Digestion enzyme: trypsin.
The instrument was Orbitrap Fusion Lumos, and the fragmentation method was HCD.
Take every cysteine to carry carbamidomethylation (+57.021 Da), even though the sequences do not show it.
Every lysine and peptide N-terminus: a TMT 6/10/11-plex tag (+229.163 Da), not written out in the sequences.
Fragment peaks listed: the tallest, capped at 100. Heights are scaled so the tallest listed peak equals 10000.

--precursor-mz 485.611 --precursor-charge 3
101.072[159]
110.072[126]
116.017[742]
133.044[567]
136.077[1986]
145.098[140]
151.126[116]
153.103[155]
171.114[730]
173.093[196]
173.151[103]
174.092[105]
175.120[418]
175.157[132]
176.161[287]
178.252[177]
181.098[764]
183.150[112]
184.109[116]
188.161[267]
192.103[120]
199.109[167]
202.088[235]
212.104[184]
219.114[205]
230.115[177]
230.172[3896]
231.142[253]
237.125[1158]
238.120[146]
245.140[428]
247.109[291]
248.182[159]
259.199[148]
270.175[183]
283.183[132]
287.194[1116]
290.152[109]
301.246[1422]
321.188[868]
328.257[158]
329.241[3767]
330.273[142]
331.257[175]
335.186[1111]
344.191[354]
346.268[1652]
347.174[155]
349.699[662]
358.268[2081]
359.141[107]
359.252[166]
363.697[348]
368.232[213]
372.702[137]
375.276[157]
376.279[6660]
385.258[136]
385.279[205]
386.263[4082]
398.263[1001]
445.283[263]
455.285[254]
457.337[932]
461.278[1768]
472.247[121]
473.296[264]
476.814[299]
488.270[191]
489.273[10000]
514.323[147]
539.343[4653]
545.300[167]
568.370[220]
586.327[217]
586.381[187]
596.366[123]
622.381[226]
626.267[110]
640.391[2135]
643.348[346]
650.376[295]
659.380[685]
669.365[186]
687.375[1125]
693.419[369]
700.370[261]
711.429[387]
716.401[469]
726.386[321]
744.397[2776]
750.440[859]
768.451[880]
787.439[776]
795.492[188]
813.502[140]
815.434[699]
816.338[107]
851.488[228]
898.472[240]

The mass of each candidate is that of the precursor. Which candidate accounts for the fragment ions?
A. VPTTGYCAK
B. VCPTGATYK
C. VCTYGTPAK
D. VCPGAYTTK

B, sequence VCPTGATYK.

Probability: 99%
Assigned peaks: 376.279 (y(1)) | 539.343 (y(2)) | 270.175 (y(2)^2) | 640.391 (y(3)) | 711.429 (y(4)) | 768.451 (y(5)) | 329.241 (b(1)) | 489.273 (b(2)) | 586.327 (b(3)) | 687.375 (b(4)) | 744.397 (b(5)) | 815.434 (b(6)) | 358.268 (y(1)-H2O) | 359.252 (y(1)-NH3) | 622.381 (y(3)-H2O) | 693.419 (y(4)-H2O) | 750.440 (y(5)-H2O) | 851.488 (y(6)-H2O) | 669.365 (b(4)-H2O) | 726.386 (b(5)-H2O) | 898.472 (b(7)-H2O) | 301.246 (a(1)) | 461.278 (a(2)) | 659.380 (a(4)) | 716.401 (a(5)) | 787.439 (a(6)) | 145.098 (int. AT-CO) | 171.114 (int. PT-CO) | 173.093 (int. AT) | 181.098 (int. PT-H2O) | 199.109 (int. PT) | 212.104 (int. TGA-H2O) | 230.115 (int. TGA) | 359.141 (int. CPT) | 133.044 (imm C(cam)) | 136.077 (imm Y) | 230.172 (cleaved tag)